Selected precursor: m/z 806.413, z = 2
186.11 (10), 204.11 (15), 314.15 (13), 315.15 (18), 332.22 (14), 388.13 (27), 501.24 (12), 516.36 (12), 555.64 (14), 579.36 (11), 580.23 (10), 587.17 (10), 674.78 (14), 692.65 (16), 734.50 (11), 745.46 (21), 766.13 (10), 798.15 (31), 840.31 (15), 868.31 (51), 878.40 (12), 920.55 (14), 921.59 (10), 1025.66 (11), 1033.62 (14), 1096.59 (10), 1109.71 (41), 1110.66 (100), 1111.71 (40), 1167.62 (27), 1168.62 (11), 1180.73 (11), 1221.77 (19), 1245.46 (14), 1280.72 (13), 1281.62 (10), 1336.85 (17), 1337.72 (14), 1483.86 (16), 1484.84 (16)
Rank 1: KFDGMLDAFAALQGK (0.99)
Modified residues: none
Elemental formula: C73H114N18O21S
Theoretical neutral mass: 1610.8127 Da
Cleavages seen: 11 of 14
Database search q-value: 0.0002
Measured neutral mass: 1610.811 Da
Peak annotations: 204.11 y2 | 332.22 y3 | 516.36 y5 | 734.50 y7 | 920.55 y9 | 1033.62 y10 | 1221.77 y12 | 1336.85 y13 | 1483.86 y14 | 579.36 b5 | 692.65 b6 | 878.40 b8 | 1025.66 b9 | 1096.59 b10 | 1167.62 b11 | 1280.72 b12 | 186.11 y2-H2O | 314.15 y3-H2O | 315.15 y3-NH3 | 921.59 y9 13C | 1168.62 b11 13C | 1281.62 b12 13C | 1337.72 y13 13C | 1484.84 y14 13C

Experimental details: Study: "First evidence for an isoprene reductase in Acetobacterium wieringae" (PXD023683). Conditions of this sample: organism: enrichment culture (Acetobacterium wieringae and Comamonas sp.); material: cells; medium: H2/bicarbonate minimal medium; treatment: no isoprene; time: 10 days. Proteolytic enzyme: trypsin. Run on Orbitrap Fusion Lumos, fragmented with HCD. The fragment scans are low resolution (about ±0.5 m/z).